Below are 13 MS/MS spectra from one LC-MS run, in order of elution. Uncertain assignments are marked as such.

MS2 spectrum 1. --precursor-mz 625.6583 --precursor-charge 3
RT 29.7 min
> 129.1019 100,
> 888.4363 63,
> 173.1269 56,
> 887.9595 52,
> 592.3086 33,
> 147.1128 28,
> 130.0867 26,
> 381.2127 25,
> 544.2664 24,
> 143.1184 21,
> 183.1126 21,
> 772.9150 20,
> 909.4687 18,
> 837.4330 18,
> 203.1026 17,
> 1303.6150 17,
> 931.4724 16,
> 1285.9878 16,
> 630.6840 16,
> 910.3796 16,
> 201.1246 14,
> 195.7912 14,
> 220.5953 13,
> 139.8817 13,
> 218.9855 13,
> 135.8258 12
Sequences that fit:
* VTEGTKKDGAETLYSFK picked at isotope +1	0.90
Molecular formula: C83H132N20O29; Explained intensity: 56%; Observed mass: 1873.953 Da (M+1 peak)
Assigned peaks: y1-H2O 129.10, a2 173.13, y16²⁺ 887.96, y1 147.11, y1-NH3 130.09, y3 381.21, y4 544.27, b2-H2O 183.11, y14²⁺ 772.92, y15²⁺ 837.43, b2 201.12

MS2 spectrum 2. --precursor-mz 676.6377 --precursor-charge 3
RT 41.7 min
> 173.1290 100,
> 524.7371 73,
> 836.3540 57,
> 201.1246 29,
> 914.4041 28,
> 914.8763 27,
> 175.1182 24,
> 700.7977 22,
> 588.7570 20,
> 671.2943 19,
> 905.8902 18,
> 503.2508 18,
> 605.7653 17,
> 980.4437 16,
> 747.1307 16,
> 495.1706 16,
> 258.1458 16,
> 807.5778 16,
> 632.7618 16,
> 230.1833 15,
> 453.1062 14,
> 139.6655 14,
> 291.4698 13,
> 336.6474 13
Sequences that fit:
* SLGVAAEGIPDQYADGEAAR plus a calcium ion in place of two protons (+37.947 Da), site not determined	0.40
* another sequence or form	0.60
Observed mass: 2026.891 Da
Assigned peaks: a2 173.13, y16²⁺ 836.35, b2 201.12, y18²⁺ 914.40, y1 175.12, y13²⁺ 700.80, y18-NH3²⁺ 905.89, y5 503.25, y9 980.44, b3 258.15, y7-NH3²⁺ 336.65

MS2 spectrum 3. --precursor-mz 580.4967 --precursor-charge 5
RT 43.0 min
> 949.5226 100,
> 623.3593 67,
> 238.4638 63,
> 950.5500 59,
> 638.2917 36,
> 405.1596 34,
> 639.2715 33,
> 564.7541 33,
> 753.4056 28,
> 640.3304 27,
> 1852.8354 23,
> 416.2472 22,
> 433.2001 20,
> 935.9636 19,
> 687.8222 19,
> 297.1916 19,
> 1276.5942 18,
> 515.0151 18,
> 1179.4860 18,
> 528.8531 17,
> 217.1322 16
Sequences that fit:
* C[Carbamidomethyl]PFPSRPDNGFVNYPAKPVLSYKDK picked at isotope +2	0.90
Molecular formula: C133H198N34O37S; Explained intensity: 53%; Organism: Rattus norvegicus; Observed mass: 2897.447 Da (M+2 peak)
Assigned peaks: y8 949.52, y11²⁺ 623.36, b11²⁺ 638.29, b3 405.16, b10²⁺ 564.75, y6 753.41, y5 640.33, b12²⁺ 687.82, internal PAK 297.19

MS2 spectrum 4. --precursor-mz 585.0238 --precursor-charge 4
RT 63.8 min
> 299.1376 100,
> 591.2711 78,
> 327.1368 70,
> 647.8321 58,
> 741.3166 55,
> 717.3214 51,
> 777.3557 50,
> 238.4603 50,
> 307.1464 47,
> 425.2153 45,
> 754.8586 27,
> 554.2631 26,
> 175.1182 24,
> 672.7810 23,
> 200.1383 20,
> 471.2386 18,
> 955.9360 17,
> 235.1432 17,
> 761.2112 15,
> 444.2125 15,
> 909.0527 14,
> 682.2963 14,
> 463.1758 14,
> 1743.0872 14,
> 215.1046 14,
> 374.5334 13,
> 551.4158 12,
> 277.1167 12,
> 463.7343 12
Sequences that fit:
* YYVGDTEDVLFEKWFHC[Carbamidomethyl]K picked at isotope +1	0.90
Molecular formula: C110H150N24O31S; Explained intensity: 51%; Organism: Rattus norvegicus; Observed mass: 2336.066 Da (M+1 peak)
Assigned peaks: a2 299.14, y4 591.27, b2 327.14, y9²⁺ 647.83, y5 777.36, y2 307.15, y11²⁺ 754.86, y15²⁺ 955.94, y3 444.21, internal DV 215.10

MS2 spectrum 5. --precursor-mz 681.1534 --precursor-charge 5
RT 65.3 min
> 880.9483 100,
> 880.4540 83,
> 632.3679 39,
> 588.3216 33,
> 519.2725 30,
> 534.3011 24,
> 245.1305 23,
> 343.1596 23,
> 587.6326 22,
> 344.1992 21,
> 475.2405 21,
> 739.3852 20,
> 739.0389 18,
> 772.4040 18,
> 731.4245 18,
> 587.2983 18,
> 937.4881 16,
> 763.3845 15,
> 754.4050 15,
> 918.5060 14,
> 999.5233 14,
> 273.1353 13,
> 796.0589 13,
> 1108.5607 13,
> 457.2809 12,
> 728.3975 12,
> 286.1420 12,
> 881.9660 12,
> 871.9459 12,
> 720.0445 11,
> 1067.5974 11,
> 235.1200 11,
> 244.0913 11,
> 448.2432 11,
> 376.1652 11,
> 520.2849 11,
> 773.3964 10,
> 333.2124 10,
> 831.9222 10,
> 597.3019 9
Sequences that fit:
* MPFVIPSINWGGEVIPHAAAQEHSWKEIQK picked at isotope +2	0.85
* another sequence or form	0.15
Molecular formula: C157H235N41O42S; Explained intensity: 64%; Organism: Rattus norvegicus; Observed mass: 3400.731 Da (M+2 peak)
Assigned peaks: y15²⁺ iso1 880.95, y15²⁺ 880.45, b5 588.32, y8-H2O²⁺ 519.27, internal GGEV 343.16, y15³⁺ iso1 587.63, b4 475.24, y20³⁺ 739.04, b7 772.40, y15³⁺ 587.30, y13²⁺ 763.38, b7-H2O 754.41, y7 918.51, b9 999.52, b21²⁺ 1108.56, internal PFVI 457.28, y15-NH3²⁺ 871.95, y19³⁺ 720.04, internal PH 235.12, internal GGE 244.09, b3 376.17, y14²⁺ 831.92

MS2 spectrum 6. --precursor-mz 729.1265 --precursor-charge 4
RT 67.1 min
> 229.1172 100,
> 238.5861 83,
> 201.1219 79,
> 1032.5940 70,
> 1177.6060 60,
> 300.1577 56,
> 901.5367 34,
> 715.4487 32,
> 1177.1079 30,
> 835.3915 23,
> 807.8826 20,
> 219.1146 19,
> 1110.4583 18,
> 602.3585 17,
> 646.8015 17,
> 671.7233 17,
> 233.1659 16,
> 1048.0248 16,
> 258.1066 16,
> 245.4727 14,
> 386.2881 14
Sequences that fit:
* VEAFLGAELC[Carbamidomethyl]QEAHNPIMSVLGQAAKK picked at isotope +2	0.90
Molecular formula: C127H207N35O39S2; Explained intensity: 62%; Organism: Rattus norvegicus; Observed mass: 2912.477 Da (M+2 peak)
Assigned peaks: b2 229.12, a2 201.12, y10 1032.59, b3 300.16, y9 901.54, y7 715.45, b15²⁺ 835.39, internal AF 219.11, y6 602.36, y19²⁺ 1048.02, internal QE 258.11

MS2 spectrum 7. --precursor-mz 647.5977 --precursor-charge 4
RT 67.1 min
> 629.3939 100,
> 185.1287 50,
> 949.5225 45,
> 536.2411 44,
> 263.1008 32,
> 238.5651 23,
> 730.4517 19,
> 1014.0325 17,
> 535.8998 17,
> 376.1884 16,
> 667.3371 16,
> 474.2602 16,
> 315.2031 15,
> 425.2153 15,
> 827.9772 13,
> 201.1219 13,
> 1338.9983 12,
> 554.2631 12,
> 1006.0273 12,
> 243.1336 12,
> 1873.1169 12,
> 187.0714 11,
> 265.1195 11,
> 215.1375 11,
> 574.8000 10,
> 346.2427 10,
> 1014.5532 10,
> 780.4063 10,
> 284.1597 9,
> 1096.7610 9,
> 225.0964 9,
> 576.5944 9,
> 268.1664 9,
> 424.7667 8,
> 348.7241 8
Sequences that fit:
* AIFDLEGWQISHAFQITPSVAKK picked at isotope +1	0.90
Molecular formula: C121H184N30O33; Explained intensity: 59%; Organism: Rattus norvegicus; Observed mass: 2586.362 Da (M+1 peak)
Assigned peaks: y6 629.39, b2 185.13, y17²⁺ 949.52, internal FD 263.10, y7 730.45, y18²⁺ 1014.03, internal IFD 376.19, y6²⁺ 315.20, y15²⁺ 827.98, internal IS 201.12, internal LE 243.13, internal EG 187.07, internal IT 215.14, y3 346.24, internal PSV 284.16, internal SH 225.10

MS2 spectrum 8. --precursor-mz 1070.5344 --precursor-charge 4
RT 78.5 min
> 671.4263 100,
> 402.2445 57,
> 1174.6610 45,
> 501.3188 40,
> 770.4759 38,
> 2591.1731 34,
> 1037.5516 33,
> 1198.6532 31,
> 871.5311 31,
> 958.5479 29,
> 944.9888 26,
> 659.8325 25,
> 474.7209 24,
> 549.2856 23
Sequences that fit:
* RLPEAIEEVKNGGWSSWSPLWMC[Carbamidomethyl]GYGLSESTVGIVGLGR picked at isotope +1	0.45
* RLPEAIEEVKN[Deamidated]GGWSSWSPLWMC[Carbamidomethyl]GYGLSESTVGIVGLGR	0.10
* another sequence or form	0.45
Observed mass: 4278.108 Da (M+1 peak)
Assigned peaks, taking the likeliest candidate: y7 671.43, y4 402.24, y12 1174.66, y5 501.32, y8 770.48, b9 1037.55, y9 871.53

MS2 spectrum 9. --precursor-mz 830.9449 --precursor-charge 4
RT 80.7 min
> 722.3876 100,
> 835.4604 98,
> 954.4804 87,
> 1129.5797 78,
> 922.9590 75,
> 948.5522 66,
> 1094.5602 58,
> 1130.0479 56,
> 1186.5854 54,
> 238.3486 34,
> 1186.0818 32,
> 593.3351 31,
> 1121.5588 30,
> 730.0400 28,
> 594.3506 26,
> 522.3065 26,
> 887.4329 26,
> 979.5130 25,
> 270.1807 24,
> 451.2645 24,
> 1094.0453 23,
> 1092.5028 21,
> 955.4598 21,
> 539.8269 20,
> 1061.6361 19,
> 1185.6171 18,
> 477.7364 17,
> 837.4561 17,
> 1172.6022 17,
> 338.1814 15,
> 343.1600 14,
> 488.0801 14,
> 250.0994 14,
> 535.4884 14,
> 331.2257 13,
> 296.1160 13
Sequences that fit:
* RGQIC[Carbamidomethyl]WYQKPGIGLDAINDALLLEAAIYR picked at isotope +3	0.65
* RGQ[Deamidated]IC[Carbamidomethyl]WYQKPGIGLDAINDALLLEAAIYR picked at isotope +2	0.10
* RGQIC[Carbamidomethyl]WYQ[Deamidated]KPGIGLDAINDALLLEAAIYR picked at isotope +2	0.10
* another sequence or form	0.15
Observed mass: 3319.750 Da (M+3 peak)
Assigned peaks, taking the likeliest candidate: y6 722.39, y7 835.46, y8 948.55, y5 593.34, y4 522.31, y3 451.26, b8 1092.50, y9 1061.64, b21²⁺ 1185.62, y2 338.18, internal IND 343.16

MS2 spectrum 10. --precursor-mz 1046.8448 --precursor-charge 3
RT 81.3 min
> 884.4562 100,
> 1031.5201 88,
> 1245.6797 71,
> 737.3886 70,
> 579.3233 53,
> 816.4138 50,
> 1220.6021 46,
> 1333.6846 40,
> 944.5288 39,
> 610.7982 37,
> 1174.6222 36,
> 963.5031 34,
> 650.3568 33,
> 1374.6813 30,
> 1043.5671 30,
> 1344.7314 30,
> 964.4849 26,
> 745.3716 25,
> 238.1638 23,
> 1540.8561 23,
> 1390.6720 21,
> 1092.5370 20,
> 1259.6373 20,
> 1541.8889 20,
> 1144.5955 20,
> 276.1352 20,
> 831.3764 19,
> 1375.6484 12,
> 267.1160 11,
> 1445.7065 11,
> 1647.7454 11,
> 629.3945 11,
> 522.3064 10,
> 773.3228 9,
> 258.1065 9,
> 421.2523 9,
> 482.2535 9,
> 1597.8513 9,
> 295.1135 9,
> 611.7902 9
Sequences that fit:
* HPPVQWAFQEIGVDSADDLFFSAGTFVR picked at isotope +2	0.99
Molecular formula: C146H206N36O42; Explained intensity: 62%; Organism: Rattus norvegicus; Observed mass: 3137.513 Da (M+2 peak)
Assigned peaks: y8 884.46, y9 1031.52, y7 737.39, y5 579.32, b7 816.41, b10 1220.60, b11 1333.68, b10²⁺ 610.80, y6 650.36, y12 1374.68, b6 745.37, b12 1390.67, y11 1259.64, y10 1144.60, internal FQ 276.14, y13 1445.71, y15 1647.75, y4 522.31, internal QE 258.11, y3 421.25, b8²⁺ 482.25

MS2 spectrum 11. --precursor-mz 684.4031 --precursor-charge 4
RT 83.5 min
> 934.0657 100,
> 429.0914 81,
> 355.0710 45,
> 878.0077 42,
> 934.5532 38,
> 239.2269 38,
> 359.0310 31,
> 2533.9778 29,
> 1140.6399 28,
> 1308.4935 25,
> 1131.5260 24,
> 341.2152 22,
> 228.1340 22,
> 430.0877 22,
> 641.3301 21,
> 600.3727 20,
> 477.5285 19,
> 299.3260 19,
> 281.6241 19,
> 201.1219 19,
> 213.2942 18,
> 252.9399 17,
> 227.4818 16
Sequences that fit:
* IGVAIGDQILDLSVIKHLFTGPVLSK picked at isotope +1	0.60
* another sequence or form	0.40
Observed mass: 2733.583 Da (M+1 peak)
Assigned peaks: y17²⁺ 934.07, b17-H2O²⁺ 878.01, b18-H2O²⁺ 934.55, y21²⁺ 1140.64, b4 341.22, internal GVA 228.13, y6 600.37

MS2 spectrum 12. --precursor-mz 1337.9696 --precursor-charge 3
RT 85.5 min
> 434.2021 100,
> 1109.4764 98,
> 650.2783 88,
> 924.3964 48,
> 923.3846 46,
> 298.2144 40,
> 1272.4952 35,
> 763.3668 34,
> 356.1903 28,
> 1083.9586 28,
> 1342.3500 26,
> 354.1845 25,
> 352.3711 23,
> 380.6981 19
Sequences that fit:
* LALFDQPGSGAYTVILNQLTTQDSGFYWC[Carbamidomethyl]LTDGDSR picked at isotope +2	0.50
* LALFDQPGSGAYTVILN[Deamidated]QLTTQDSGFYWC[Carbamidomethyl]LTDGDSR picked at isotope +1	0.05
* another sequence or form	0.45
Observed mass: 4010.887 Da (M+2 peak)
Assigned peaks, taking the likeliest candidate: y4 434.20, y9 1109.48, y6 650.28, b3 298.21, y7 763.37

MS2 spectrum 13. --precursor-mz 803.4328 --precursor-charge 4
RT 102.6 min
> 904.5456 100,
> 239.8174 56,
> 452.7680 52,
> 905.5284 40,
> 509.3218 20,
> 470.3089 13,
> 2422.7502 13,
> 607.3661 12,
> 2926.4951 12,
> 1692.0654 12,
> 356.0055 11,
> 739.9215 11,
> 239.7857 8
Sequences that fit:
* GGVEDEVTLSAYITIALLEMSLPVTHPVVR picked at isotope +1	0.60
* another sequence or form	0.40
Observed mass: 3209.702 Da (M+1 peak)
Assigned peaks: y8 904.55, y8²⁺ 452.77, y9²⁺ 509.32, y4 470.31, y5 607.37

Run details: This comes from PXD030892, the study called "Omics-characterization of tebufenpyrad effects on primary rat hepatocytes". The origin of the sample is Rattus norvegicus. Enzymatic digestion was performed using trypsin. The instrument used was Q Exactive.